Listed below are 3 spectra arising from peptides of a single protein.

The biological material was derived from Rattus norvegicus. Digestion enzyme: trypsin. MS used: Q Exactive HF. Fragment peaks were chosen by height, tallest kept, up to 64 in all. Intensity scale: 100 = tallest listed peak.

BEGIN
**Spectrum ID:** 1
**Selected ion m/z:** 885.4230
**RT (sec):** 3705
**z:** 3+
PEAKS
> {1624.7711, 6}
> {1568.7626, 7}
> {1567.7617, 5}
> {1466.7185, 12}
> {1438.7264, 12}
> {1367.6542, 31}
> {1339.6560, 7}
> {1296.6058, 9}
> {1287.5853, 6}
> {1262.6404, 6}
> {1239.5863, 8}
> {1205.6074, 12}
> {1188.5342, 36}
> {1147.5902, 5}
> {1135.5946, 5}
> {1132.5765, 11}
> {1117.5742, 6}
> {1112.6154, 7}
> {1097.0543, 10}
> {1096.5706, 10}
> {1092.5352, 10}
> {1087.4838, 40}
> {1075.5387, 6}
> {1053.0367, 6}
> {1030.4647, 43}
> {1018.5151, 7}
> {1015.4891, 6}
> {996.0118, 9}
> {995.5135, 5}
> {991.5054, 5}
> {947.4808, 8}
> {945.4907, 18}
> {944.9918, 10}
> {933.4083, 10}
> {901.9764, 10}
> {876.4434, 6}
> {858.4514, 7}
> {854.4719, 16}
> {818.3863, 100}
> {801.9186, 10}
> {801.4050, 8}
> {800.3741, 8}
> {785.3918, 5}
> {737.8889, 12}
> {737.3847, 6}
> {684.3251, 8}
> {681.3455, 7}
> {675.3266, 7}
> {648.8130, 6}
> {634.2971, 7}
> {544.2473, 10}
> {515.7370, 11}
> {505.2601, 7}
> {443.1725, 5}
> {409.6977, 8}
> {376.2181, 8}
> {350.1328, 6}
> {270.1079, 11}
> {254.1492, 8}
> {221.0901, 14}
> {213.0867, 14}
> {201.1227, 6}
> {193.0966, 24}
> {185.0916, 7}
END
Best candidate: GYEASVDRLTFGAVTGPDPSEEAGTK 0.99
Peak identities: {"int PS": 185.09, "a2": 193.10, "int VT": 201.12, "int PD": 213.09, "b2": 221.09, "int GPD": 270.11, "b3": 350.13, "y4": 376.22, "y8²⁺": 409.70, "int PSEE": 443.17, "y5": 505.26, "y10²⁺": 515.74, "y11²⁺": 544.25, "y6": 634.30, "b12²⁺": 648.81, "b13-H2O²⁺": 675.33, "b13²⁺": 684.33, "y8-H2O": 800.37, "y8": 818.39, "y9": 933.41, "y20-H2O²⁺": 1015.49, "y10": 1030.46, "y11": 1087.48, "b10": 1092.54, "y12": 1188.53, "b11": 1239.59, "y13": 1287.59, "b12": 1296.61, "a13": 1339.66, "b13": 1367.65, "a14": 1438.73, "b14": 1466.72, "b15": 1567.76, "b15 isotope": 1568.76, "b16": 1624.77}

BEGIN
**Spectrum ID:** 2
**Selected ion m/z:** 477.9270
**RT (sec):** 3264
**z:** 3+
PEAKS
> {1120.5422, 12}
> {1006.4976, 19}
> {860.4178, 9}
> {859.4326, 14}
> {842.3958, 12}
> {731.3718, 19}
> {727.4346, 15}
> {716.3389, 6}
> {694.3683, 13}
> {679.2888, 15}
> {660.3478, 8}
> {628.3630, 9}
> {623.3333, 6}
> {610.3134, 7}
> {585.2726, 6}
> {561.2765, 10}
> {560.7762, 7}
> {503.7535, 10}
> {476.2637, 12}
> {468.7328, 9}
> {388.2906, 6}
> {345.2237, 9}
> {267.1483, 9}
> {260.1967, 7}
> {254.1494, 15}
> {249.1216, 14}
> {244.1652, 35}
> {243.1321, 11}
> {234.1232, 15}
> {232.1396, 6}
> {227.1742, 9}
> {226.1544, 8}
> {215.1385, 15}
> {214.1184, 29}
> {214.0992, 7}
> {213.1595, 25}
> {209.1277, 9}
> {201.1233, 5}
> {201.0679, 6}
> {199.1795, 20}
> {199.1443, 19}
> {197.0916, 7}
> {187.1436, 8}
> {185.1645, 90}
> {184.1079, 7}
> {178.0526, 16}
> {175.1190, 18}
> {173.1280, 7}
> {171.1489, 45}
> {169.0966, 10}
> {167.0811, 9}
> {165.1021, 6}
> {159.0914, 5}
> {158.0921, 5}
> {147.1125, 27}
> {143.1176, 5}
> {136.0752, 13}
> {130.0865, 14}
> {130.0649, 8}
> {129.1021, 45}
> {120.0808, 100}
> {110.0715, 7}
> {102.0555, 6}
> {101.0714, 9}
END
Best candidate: LVVNFQC(nem)DKLK 0.99
Peak identities: {"imm(Q)": 101.07, "imm(F)": 120.08, "y1-H2O": 129.10, "y1-NH3": 130.09, "y1": 147.11, "a2": 185.16, "b2": 213.16, "y2": 260.20, "y3": 388.29, "y7²⁺": 503.75, "y8²⁺": 560.78, "int C(nem)DKL": 585.27, "y9²⁺": 610.31, "y5": 731.37, "y6": 859.43, "y7": 1006.50, "y8": 1120.54}

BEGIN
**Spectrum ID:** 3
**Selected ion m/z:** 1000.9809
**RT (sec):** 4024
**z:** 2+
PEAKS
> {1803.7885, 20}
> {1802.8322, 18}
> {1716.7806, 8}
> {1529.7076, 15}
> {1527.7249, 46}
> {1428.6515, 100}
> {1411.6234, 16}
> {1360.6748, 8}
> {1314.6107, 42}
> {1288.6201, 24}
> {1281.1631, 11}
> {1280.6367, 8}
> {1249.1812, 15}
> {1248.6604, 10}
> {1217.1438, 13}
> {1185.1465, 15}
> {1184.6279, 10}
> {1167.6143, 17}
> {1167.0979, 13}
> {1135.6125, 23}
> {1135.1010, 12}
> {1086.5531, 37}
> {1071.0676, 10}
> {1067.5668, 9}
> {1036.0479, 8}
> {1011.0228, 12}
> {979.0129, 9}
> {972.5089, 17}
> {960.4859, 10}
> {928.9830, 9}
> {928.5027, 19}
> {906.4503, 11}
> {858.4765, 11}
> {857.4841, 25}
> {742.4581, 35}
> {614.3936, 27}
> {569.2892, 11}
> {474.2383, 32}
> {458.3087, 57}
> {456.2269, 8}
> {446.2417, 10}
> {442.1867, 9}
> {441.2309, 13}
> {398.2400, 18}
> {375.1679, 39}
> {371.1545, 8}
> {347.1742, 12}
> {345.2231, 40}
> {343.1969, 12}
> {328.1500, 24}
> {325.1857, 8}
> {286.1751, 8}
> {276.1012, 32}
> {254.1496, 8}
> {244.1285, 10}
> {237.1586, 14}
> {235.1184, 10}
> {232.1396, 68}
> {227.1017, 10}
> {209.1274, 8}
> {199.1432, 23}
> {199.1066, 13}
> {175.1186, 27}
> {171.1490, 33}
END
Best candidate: VVSGMVNC(nem)NDDQGVLLGR 0.99
Peak identities: {"a2": 171.15, "y1": 175.12, "b2": 199.14, "y2": 232.14, "int VSG": 244.13, "int SGM": 276.10, "b3": 286.18, "b4-H2O": 325.19, "b4": 343.20, "y3": 345.22, "int VSGM": 375.17, "int QGVL": 398.24, "a5": 446.24, "b5-H2O": 456.23, "y4": 458.31, "b5": 474.24, "y6": 614.39, "y7": 742.46, "y8": 857.48, "y9": 972.51, "y10": 1086.55, "y11": 1314.61, "y12-NH3": 1411.62, "y12": 1428.65, "y13": 1527.72, "y16": 1802.83}

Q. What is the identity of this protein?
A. Protein-glutamine gamma-glutamyltransferase 2 (Tgm2, Q9WVJ6).

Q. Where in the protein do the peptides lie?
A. GYEASVDRLTFGAVTGPDPSEEAGTK (49-74), VVSGMVNCNDDQGVLLGR (223-240), LVVNFQCDKLK (663-673).

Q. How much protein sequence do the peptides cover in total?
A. The coverage comes to 55 of 686 residues, or 8%.